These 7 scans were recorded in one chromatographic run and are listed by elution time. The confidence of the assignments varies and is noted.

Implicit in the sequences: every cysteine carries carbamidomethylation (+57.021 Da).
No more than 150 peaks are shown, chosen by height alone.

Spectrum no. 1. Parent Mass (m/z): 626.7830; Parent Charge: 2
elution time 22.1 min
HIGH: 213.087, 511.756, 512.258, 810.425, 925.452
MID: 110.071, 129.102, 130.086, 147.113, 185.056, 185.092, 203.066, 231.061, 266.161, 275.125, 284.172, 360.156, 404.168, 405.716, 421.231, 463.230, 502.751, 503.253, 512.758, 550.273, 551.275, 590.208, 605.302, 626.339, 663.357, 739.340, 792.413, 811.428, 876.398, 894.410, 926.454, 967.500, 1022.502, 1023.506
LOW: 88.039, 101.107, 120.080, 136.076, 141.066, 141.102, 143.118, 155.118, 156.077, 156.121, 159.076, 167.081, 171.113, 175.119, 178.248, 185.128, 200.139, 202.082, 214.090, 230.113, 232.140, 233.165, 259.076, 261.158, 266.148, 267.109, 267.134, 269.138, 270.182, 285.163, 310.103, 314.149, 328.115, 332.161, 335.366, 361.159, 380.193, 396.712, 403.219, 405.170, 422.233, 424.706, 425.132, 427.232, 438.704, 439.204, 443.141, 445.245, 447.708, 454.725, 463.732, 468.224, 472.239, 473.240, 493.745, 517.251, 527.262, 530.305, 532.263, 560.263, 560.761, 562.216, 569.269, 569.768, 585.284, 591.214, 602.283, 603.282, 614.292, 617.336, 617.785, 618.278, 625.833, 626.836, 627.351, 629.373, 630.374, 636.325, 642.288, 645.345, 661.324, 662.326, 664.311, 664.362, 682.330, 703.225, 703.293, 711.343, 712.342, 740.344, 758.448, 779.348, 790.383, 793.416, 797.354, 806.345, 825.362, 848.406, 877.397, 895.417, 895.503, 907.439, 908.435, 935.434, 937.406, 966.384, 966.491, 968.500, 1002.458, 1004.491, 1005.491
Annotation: y1+ at 147.113, y2+ at 284.172, y3+ at 421.231, y4+ at 550.273, y5+ at 663.357, y6+ at 810.425, y6++ at 405.716, y7+ at 925.452, y7++ at 463.230, y8+ at 1022.502, y8++ at 511.756, y9++ at 569.269, b2+ at 231.061, b3+ at 328.115, b4+ at 443.141, b5+ at 590.208, b6+ at 703.293, y1-H2O+ at 129.102, y1-NH3+ at 130.086, y2-H2O+ at 266.161, y3-H2O+ at 403.219, y4-H2O+ at 532.263, y5-H2O+ at 645.345, y6-H2O+ at 792.413, y6-H2O++ at 396.712, y7-H2O+ at 907.439, y8-H2O+ at 1004.491, y8-H2O++ at 502.751, y9-H2O++ at 560.263, y9-NH3++ at 560.761, b3-H2O+ at 310.103, b4-H2O+ at 425.132, a1+ at 88.039, a2+ at 203.066, a5+ at 562.216, internal DP-CO at 185.092, internal DP at 213.087, internal FI-CO at 233.165, internal FI at 261.158, internal EH at 267.109, internal HH at 275.125, internal PDF at 360.156, internal IEH at 380.193, internal EHH at 404.168, internal PDFI at 473.240, internal IEHH at 517.251, internal FIEH at 527.262, internal PDFIE at 602.283, internal PDFIEH at 739.340, K immonium at 101.107, H immonium at 110.071, F immonium at 120.080, internal DP isotope at 214.090, internal PDF isotope at 361.159, internal EHH isotope at 405.170, y3+ isotope at 422.233, y7++ isotope at 463.732, y8-H2O++ isotope at 503.253, y8++ isotope at 512.258, y8++ 2nd isotope at 512.758, y4+ isotope at 551.275, y9++ isotope at 569.768, b5+ isotope at 591.214, internal PDFIE isotope at 603.282, y5+ isotope at 664.362, internal PDFIEH isotope at 740.344, y6-H2O+ isotope at 793.416, y6+ isotope at 811.428, y7-H2O+ isotope at 908.435, y7+ isotope at 926.454, y8-H2O+ isotope at 1005.491, y8+ isotope at 1023.506
Top hit: DDPDFIEHHK
Reliability: 99%
Monoisotopic mass: 1251.5520 Da
Bond coverage: 9 of 9
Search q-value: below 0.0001
Precursor neutral mass: 1251.551 Da

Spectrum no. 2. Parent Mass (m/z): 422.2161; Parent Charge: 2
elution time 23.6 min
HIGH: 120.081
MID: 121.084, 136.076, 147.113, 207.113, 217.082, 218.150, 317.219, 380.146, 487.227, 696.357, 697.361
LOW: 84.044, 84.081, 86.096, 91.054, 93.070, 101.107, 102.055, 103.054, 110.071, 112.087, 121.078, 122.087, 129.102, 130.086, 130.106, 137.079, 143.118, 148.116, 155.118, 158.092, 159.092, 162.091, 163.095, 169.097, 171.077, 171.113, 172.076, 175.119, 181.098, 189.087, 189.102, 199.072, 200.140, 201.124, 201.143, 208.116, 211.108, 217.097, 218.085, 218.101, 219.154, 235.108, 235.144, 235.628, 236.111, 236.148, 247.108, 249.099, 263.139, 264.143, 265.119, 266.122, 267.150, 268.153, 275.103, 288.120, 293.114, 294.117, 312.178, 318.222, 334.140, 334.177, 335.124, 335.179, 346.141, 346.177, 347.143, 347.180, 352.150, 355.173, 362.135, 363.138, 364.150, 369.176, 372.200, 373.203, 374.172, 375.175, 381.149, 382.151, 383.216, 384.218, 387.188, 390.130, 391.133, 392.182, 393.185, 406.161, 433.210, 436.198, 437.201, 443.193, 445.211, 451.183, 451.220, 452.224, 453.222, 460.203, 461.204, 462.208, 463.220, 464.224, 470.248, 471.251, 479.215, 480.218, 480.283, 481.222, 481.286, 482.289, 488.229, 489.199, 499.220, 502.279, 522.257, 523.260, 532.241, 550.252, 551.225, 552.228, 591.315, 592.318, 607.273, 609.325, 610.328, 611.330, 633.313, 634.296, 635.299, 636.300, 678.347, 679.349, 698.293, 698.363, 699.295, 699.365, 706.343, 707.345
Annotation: y1+ at 147.113, y2+ at 218.150, y3+ at 317.219, y4+ at 480.283, y5+ at 609.325, y6+ at 696.357, b2+ at 235.108, b3+ at 364.150, y1-H2O+ at 129.102, y1-NH3+ at 130.086, y2-H2O+ at 200.140, y2-NH3+ at 201.124, y5-H2O+ at 591.315, y6-H2O+ at 678.347, b2-H2O+ at 217.097, b3-H2O+ at 346.141, a2+ at 207.113, internal VA-CO at 143.118, internal VA at 171.113, internal SE-CO at 189.087, internal SE-H2O at 199.072, internal SE at 217.082, internal YV-CO at 235.144, internal YV at 263.139, internal EY-CO at 265.119, internal EY-H2O at 275.103, internal EY at 293.114, internal YVA at 334.177, internal SEY-H2O at 362.135, internal EYV-H2O at 374.172, internal SEY at 380.146, internal EYV at 392.182, internal EYVA at 463.220, internal SEYV at 479.215, E-H2O immonium at 84.044, K-NH3 immonium at 84.081, K immonium at 101.107, E immonium at 102.055, F immonium at 120.081, Y immonium at 136.076, F immonium isotope at 121.084, F immonium 2nd isotope at 122.087, y1-H2O+ isotope at 130.106, Y immonium isotope at 137.079, y1+ isotope at 148.116, y2-H2O+ isotope at 201.143, a2+ isotope at 208.116, internal SE isotope at 218.085, b2-H2O+ isotope at 218.101, y2+ isotope at 219.154, b2+ isotope at 236.111, internal YV-CO isotope at 236.148, internal YV isotope at 264.143, internal EY-CO isotope at 266.122, internal EY isotope at 294.117, y3+ isotope at 318.222, internal YVA isotope at 335.179, b3-H2O+ isotope at 347.143, internal SEY-H2O isotope at 363.138, internal EYV-H2O isotope at 375.175, internal SEY isotope at 381.149, internal SEY 2nd isotope at 382.151, internal EYV isotope at 393.185, internal SEYV isotope at 480.218, internal SEYV 2nd isotope at 481.222, y4+ isotope at 481.286, y4+ 2nd isotope at 482.289, y5-H2O+ isotope at 592.318, y5+ isotope at 610.328, y5+ 2nd isotope at 611.330, y6-H2O+ isotope at 679.349, y6+ isotope at 697.361, y6+ 2nd isotope at 698.363, y6+ 3rd isotope at 699.365
Top hit: FSEYVAK
Reliability: 99%
Monoisotopic mass: 842.4174 Da
Bond coverage: 6 of 6
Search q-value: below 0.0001
Precursor neutral mass: 842.418 Da

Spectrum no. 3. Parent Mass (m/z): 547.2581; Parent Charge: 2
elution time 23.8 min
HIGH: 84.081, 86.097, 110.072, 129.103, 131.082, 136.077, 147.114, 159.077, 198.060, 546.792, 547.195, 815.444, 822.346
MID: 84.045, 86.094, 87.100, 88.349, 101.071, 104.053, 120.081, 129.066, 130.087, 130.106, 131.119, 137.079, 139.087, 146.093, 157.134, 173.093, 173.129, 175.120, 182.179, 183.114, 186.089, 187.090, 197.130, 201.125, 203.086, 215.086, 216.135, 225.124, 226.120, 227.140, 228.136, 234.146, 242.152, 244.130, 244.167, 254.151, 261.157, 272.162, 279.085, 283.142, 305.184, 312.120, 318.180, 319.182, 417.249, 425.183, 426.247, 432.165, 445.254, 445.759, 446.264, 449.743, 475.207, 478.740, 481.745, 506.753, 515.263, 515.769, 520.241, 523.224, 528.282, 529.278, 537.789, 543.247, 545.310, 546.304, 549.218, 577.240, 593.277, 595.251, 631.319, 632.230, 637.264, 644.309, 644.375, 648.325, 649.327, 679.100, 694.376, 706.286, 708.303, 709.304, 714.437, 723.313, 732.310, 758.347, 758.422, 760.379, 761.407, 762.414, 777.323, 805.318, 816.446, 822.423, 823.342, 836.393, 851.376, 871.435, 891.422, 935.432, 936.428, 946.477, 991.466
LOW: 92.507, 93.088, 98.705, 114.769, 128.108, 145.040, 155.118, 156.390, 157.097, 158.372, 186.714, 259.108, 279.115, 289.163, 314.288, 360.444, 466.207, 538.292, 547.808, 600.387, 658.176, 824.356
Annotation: y1+ at 147.114, y2+ at 261.157, y3+ at 318.180, y4+ at 417.249, y5+ at 545.310, y6+ at 644.375, y7+ at 758.422, y8+ at 815.444, y9+ at 946.477, b2+ at 279.085, b5+ at 549.218, y1-H2O+ at 129.103, y1-NH3+ at 130.087, y2-NH3+ at 244.130, y5-NH3+ at 528.282, b2-CH4SO+ at 215.086, prec-CH4SO++ at 515.263, Q-NH3 immonium at 84.045, K-NH3 immonium at 84.081, Q immonium at 101.071, M immonium at 104.053, y1-H2O+ isotope at 130.106, y3+ isotope at 319.182, prec-CH4SO++ isotope at 515.769, y8+ isotope at 816.446
Top hit: M(ox)MGNVQVGNK
Reliability: 55%
Other contenders: MM(ox)GNVQVGNK [40%]
Precursor neutral mass: 1092.502 Da

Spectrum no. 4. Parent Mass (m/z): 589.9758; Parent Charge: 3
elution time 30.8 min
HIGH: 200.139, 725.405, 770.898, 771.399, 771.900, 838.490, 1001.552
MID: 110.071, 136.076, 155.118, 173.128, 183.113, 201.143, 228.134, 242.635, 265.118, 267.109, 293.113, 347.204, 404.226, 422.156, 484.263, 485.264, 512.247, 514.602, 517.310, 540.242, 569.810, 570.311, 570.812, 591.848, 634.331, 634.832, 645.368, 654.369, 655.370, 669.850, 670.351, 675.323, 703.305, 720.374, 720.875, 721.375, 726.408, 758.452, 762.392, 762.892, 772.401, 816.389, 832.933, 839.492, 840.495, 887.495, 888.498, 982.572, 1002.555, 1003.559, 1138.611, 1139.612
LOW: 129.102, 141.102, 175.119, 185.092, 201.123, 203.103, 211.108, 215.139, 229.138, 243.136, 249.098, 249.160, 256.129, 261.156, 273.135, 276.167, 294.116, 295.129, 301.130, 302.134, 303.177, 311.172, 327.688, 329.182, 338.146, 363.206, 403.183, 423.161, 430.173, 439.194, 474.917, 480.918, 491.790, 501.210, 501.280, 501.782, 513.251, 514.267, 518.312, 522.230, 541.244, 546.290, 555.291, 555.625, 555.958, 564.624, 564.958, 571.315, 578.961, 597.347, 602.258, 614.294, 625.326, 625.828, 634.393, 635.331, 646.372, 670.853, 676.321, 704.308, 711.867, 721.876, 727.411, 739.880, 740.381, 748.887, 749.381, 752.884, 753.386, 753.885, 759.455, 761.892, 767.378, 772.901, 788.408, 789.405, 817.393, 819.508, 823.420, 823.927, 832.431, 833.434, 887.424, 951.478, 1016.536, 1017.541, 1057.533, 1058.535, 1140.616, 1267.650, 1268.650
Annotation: y1+ at 175.119, y2+ at 276.167, y3+ at 347.204, y4+ at 484.263, y4++ at 242.635, y5+ at 597.347, y6+ at 654.369, y6++ at 327.688, y7+ at 725.405, y7++ at 363.206, y8+ at 838.490, y9+ at 1001.552, y9++ at 501.280, y10+ at 1138.611, y10++ at 569.810, y11+ at 1267.650, y11++ at 634.331, y12++ at 669.850, y13++ at 720.374, y14++ at 770.898, y14+++ at 514.267, b2+ at 228.134, b3+ at 329.182, y11-H2O++ at 625.326, y13-NH3++ at 711.867, y14-H2O++ at 761.892, b2-NH3+ at 211.108, b3-H2O+ at 311.172, a2+ at 200.139, internal TT-H2O at 185.092, internal TT at 203.103, internal IT at 215.139, internal EH-H2O at 249.098, internal EH at 267.109, internal HY-CO at 273.135, internal HY at 301.130, internal TAE at 302.134, internal AEH at 338.146, internal TTAE at 403.183, internal EHY at 430.173, internal TAEH at 439.194, internal AEHY at 501.210, H immonium at 110.071, Y immonium at 136.076, a2+ isotope at 201.143, b2+ isotope at 229.138, y4++ isotope at 243.136, y4+ isotope at 485.264, y9++ isotope at 501.782, y14+++ isotope at 514.602, y10++ isotope at 570.311, y10++ 2nd isotope at 570.812, y10++ 3rd isotope at 571.315, y11-H2O++ isotope at 625.828, y11++ isotope at 634.832, y11++ 2nd isotope at 635.331, y6+ isotope at 655.370, y7+ isotope at 726.408, y7+ 2nd isotope at 727.411, y14-H2O++ isotope at 762.392, y14-H2O++ 2nd isotope at 762.892, y14++ isotope at 771.399, y14++ 2nd isotope at 771.900, y14++ 3rd isotope at 772.401, y8+ isotope at 839.492, y8+ 2nd isotope at 840.495, y9+ isotope at 1002.555, y9+ 2nd isotope at 1003.559, y10+ isotope at 1139.612, y10+ 2nd isotope at 1140.616, y11+ isotope at 1268.650
Top hit: NITTAEHYLAGIHATR
Reliability: 99%
Monoisotopic mass: 1766.9064 Da
Bond coverage: 14 of 15
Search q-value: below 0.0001
Precursor neutral mass: 1766.906 Da
Probable co-eluting peptide: YEELQITAGR, charge 2, m/z 590.30; its peaks: b2+ at 293.113, y3+ at 303.177, y4+ at 404.226, b3+ at 422.156, y5+ at 517.310, y6+ at 645.368, y7+ at 758.452, y8+ at 887.495, y9+ at 1016.536

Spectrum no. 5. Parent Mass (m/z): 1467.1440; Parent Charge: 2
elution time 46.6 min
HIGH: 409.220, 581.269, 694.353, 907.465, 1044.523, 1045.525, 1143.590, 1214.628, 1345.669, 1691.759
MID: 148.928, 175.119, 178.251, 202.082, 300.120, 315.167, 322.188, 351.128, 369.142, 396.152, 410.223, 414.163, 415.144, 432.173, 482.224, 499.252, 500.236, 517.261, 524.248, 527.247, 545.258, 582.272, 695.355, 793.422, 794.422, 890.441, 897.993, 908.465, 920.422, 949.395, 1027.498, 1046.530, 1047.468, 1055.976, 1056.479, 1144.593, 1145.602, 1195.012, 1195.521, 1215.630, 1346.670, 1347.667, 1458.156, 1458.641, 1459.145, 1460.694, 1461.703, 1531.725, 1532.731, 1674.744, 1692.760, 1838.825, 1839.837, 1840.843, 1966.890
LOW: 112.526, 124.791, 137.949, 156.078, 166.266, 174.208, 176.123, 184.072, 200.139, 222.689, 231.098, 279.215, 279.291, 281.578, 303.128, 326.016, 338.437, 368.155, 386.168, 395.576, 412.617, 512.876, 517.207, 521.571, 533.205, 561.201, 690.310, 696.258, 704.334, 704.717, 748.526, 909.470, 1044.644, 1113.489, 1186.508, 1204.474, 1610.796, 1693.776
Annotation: y1+ at 175.119, y2+ at 322.188, y3+ at 409.220, y4+ at 524.248, y5+ at 581.269, y6+ at 694.353, y7+ at 793.422, y8+ at 907.465, y9+ at 1044.523, y10+ at 1143.590, y11+ at 1214.628, y12+ at 1345.669, y13+ at 1460.694, y14+ at 1531.725, y15+ at 1691.759, y16+ at 1838.825, y17+ at 1966.890, y19++ at 1055.976, y20++ at 1113.489, y21++ at 1195.012, b2+ at 231.098, b4+ at 432.173, b5+ at 545.258, y8-NH3+ at 890.441, y9-NH3+ at 1027.498, y15-NH3+ at 1674.744, y19-NH3++ at 1047.468, y21-NH3++ at 1186.508, b3-H2O+ at 300.120, b4-H2O+ at 414.163, b4-NH3+ at 415.144, b5-H2O+ at 527.247, b6-H2O+ at 690.310, b9-H2O+ at 949.395, a5+ at 517.261, prec-NH3++ at 1458.641, internal SN-H2O at 184.072, internal SN at 202.082, internal TSN at 303.128, internal SNI at 315.167, y1+ isotope at 176.123, y3+ isotope at 410.223, y5+ isotope at 582.272, y6+ isotope at 695.355, y7+ isotope at 794.422, y8+ isotope at 908.465, y8+ 2nd isotope at 909.470, y9+ isotope at 1045.525, y9+ 2nd isotope at 1046.530, y19++ isotope at 1056.479, y10+ isotope at 1144.593, y10+ 2nd isotope at 1145.602, y21++ isotope at 1195.521, y11+ isotope at 1215.630, y12+ isotope at 1346.670, y12+ 2nd isotope at 1347.667, prec-NH3++ isotope at 1459.145, y13+ isotope at 1461.703, y14+ isotope at 1532.731, y15+ isotope at 1692.760, y15+ 2nd isotope at 1693.776, y16+ isotope at 1839.837, y16+ 2nd isotope at 1840.843
Top hit: ETSNIYDGSQFCADMAVHNVIGDSFR
Reliability: 99%
Monoisotopic mass: 2932.2756 Da
Bond coverage: 22 of 25
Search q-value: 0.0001
Precursor neutral mass: 2932.273 Da

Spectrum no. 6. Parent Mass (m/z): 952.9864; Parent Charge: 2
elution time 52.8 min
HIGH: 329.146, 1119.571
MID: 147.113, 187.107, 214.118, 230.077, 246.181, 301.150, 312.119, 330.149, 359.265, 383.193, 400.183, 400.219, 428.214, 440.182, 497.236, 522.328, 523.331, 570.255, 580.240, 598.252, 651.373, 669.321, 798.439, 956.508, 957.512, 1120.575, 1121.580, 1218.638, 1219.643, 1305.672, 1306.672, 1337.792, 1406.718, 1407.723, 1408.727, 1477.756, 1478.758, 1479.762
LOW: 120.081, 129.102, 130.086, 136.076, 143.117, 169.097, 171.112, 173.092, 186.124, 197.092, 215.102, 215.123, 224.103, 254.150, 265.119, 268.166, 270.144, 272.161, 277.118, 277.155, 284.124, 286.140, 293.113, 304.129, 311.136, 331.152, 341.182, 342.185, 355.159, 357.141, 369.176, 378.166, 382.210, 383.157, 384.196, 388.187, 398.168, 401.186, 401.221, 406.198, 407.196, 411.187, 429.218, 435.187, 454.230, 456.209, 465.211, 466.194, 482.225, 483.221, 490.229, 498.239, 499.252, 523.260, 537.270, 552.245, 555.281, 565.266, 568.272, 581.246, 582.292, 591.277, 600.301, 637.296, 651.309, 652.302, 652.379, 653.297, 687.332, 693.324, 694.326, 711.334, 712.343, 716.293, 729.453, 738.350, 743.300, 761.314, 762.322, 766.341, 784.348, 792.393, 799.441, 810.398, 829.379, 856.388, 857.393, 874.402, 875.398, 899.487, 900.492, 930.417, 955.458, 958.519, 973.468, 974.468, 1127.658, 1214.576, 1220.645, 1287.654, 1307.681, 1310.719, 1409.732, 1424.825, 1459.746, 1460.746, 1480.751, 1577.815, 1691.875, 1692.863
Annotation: y1+ at 147.113, y2+ at 246.181, y3+ at 359.265, y4+ at 522.328, y5+ at 651.373, y6+ at 798.439, y7+ at 899.487, y8+ at 956.508, y9+ at 1119.571, y10+ at 1218.638, y11+ at 1305.672, y12+ at 1406.718, y13+ at 1477.756, b2+ at 214.118, b3+ at 329.146, b4+ at 428.214, b5+ at 499.252, b6+ at 600.301, b7+ at 687.332, y1-H2O+ at 129.102, y1-NH3+ at 130.086, y11-H2O+ at 1287.654, y13-H2O+ at 1459.746, b2-NH3+ at 197.092, b3-H2O+ at 311.136, b3-NH3+ at 312.119, b4-NH3+ at 411.187, b5-NH3+ at 482.225, b6-H2O+ at 582.292, b7-H2O+ at 669.321, a2+ at 186.124, a3+ at 301.150, a4+ at 400.219, internal VA-CO at 143.117, internal SV-H2O at 169.097, internal VA at 171.112, internal AT at 173.092, internal SV at 187.107, internal DV at 215.102, internal ND at 230.077, internal VAT-H2O at 254.150, internal EY-CO at 265.119, internal VAT at 272.161, internal FE at 277.118, internal YL at 277.155, internal DVA at 286.140, internal EY at 293.113, internal TFE at 378.166, internal EYL-H2O at 388.187, internal NDVA at 400.183, internal EYL at 406.198, internal SVYG at 407.196, internal GTFE at 435.187, internal FEY at 440.182, F immonium at 120.081, Y immonium at 136.076, b2+ isotope at 215.123, b3+ isotope at 330.149, b3+ 2nd isotope at 331.152, internal NDVA isotope at 401.186, a4+ isotope at 401.221, b4+ isotope at 429.218, y4+ isotope at 523.331, y5+ isotope at 652.379, y6+ isotope at 799.441, y7+ isotope at 900.492, y8+ isotope at 957.512, y8+ 2nd isotope at 958.519, y9+ isotope at 1120.575, y9+ 2nd isotope at 1121.580, y10+ isotope at 1219.643, y10+ 2nd isotope at 1220.645, y11+ isotope at 1306.672, y11+ 2nd isotope at 1307.681, y12+ isotope at 1407.723, y12+ 2nd isotope at 1408.727, y12+ 3rd isotope at 1409.732, y13-H2O+ isotope at 1460.746, y13+ isotope at 1478.758, y13+ 2nd isotope at 1479.762
Top hit: VNDVATSVYGTFEYLVK
Reliability: 99%
Monoisotopic mass: 1903.9567 Da
Bond coverage: 15 of 16
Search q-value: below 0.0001
Precursor neutral mass: 1903.958 Da

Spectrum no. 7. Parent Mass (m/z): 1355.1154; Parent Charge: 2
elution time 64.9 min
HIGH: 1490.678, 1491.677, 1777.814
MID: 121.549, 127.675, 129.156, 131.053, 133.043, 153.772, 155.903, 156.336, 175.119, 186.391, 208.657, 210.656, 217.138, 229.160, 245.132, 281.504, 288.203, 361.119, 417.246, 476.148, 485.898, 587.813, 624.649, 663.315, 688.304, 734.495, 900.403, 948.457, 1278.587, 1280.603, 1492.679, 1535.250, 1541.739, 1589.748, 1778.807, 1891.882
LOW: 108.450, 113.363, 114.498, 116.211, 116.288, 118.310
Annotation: y1+ at 175.119, y2+ at 288.203, y3+ at 417.246, y5+ at 663.315, y7+ at 948.457, y10+ at 1278.587, y12+ at 1490.678, y13+ at 1589.748, y15+ at 1777.814, b2+ at 245.132, y11-H2O++ at 688.304, y22-H2O++ at 1280.603, a2+ at 217.138, internal CAE at 361.119, internal CAED at 476.148, C(cam) immonium at 133.043, y12+ isotope at 1491.677, y12+ 2nd isotope at 1492.679, y15+ isotope at 1778.807
Top hit: MLVCAEDLGMVPDCVAWVMDELR
Reliability: 90%
Monoisotopic mass: 2708.2141 Da
Bond coverage: 10 of 22
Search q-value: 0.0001
Precursor neutral mass: 2708.216 Da

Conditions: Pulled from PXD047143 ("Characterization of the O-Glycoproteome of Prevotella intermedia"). Derived from Prevotella intermedia ATCC 25611 = DSM 20706. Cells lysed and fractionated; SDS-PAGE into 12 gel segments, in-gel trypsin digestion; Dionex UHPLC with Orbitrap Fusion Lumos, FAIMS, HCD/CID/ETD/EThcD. The sample: strain: ATCC 25611. Proteins were digested with trypsin. Recorded on Orbitrap Fusion Lumos.